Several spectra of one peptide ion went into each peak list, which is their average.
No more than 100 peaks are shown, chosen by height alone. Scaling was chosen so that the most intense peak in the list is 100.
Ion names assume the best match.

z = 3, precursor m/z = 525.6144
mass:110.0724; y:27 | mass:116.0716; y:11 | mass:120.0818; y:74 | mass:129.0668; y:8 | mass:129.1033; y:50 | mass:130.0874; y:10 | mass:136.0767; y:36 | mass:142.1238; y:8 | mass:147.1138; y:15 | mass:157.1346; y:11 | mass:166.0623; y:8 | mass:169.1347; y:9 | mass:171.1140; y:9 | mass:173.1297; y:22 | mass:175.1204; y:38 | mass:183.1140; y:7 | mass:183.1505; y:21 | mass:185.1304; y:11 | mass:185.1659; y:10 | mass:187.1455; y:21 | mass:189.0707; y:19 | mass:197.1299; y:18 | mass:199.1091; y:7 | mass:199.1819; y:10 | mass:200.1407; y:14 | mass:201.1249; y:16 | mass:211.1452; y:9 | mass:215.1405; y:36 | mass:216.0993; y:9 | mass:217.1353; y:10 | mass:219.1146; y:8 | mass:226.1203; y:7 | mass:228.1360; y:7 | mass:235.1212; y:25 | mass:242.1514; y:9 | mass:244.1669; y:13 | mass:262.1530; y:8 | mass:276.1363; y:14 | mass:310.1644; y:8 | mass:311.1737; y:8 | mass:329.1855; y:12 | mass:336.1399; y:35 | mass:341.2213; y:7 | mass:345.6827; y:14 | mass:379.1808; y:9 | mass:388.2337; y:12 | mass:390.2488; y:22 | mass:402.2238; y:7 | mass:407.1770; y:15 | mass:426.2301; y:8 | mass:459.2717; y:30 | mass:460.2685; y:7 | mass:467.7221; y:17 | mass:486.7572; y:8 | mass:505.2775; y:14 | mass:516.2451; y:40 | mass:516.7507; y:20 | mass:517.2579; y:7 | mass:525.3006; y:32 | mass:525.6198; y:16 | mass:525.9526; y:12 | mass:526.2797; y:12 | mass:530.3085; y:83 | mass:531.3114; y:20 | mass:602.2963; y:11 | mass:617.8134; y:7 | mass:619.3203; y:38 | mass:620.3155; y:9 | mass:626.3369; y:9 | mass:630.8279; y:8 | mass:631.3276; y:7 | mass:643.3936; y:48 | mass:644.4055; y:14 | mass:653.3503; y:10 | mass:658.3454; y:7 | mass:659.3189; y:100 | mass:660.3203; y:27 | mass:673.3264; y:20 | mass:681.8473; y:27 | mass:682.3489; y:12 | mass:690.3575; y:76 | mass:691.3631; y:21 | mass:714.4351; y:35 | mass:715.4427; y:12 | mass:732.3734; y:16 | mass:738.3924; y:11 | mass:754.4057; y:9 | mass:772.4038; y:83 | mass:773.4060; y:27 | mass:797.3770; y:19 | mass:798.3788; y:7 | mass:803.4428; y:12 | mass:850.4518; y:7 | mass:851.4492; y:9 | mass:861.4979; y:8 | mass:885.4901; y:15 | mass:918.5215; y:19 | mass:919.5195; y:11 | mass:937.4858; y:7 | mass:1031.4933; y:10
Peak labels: 175.12 y1+ +R, 262.15 y2+ +S, 390.25 y3+ +K, 505.28 y4+ +D, 619.32 y5+ +N, 310.16 y5++, 690.36 y6+ +A, 345.68 y6++, 803.44 y7+ +I, 402.22 y7++, 659.32 b5+, 772.40 b6+ +L, 885.49 b7+ +I, 602.30 y5-NH3+, 673.33 y6-NH3+, 631.33 a5+, 525.62 parent+++, 136.08 Y immonium, 525.95 parent+++ isotope, 526.28 parent+++ 2nd isotope, 620.32 y5+ isotope, 660.32 b5+ isotope, 691.36 y6+ isotope, 773.41 b6+ isotope
First choice: Q(pyro)RYLDLIANDKSR [secure]
Modifications: cyclisation to pyroglutamate on Q1; Elemental formula: C68H111N21O22; Calculated monoisotopic mass: 1573.8213 Da; Explained intensity: 34%; Bonds covered: 8 of 12; Taxon: Escherichia coli

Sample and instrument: The analysed material came from Escherichia coli. Method used for fragmentation: HCD.